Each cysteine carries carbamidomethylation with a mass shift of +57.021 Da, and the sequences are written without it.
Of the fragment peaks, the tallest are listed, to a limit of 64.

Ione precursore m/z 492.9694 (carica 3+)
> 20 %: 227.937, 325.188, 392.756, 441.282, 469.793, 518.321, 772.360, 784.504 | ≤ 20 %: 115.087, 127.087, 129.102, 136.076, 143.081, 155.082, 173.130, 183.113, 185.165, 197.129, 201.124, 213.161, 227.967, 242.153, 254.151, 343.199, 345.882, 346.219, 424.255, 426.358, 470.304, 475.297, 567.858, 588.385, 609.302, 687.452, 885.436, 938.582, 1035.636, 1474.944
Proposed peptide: AAVTVPGPPVIKATR - 99%
Calculated monoisotopic mass: 1475.8824 Da; Precursor error: +2.7 ppm; Share of listed intensity explained: 74%; Bond coverage: 10 of 14; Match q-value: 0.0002; Precursor neutral mass: 1475.886 Da; Order taken from the database: K12-R15
Fragment ions: 115.087 [a2+]; 127.087 [int PG-CO]; 143.081 [b2+]; 155.082 [int PG]; 173.130 [int VT-CO]; 183.113 [int VT-H2O]; 185.165 [int VI-CO]; 197.129 [int VP]; 201.124 [int VT]; 213.161 [int VI]; 242.153 [b3+]; 254.151 [int VPG]; 325.188 [b4-H2O+]; 343.199 [b4+]; 392.756 [y7++]; 424.255 [b5-H2O+]; 441.282 [y8++]; 469.793 [y9++]; 475.297 [y4+]; 518.321 [y10++]; 567.858 [y11++]; 588.385 [y5+]; 687.452 [y6+]; 784.504 [y7+]; 938.582 [y9+]; 1035.636 [y10+]

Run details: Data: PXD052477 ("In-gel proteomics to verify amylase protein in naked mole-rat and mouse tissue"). Species in the dataset: Mus musculus and Heterocephalus glaber. Sample details: extract: in-gel tryptic digest. The enzyme used for digestion was trypsin. How were the spectra acquired? On Orbitrap Exploris 480, using HCD.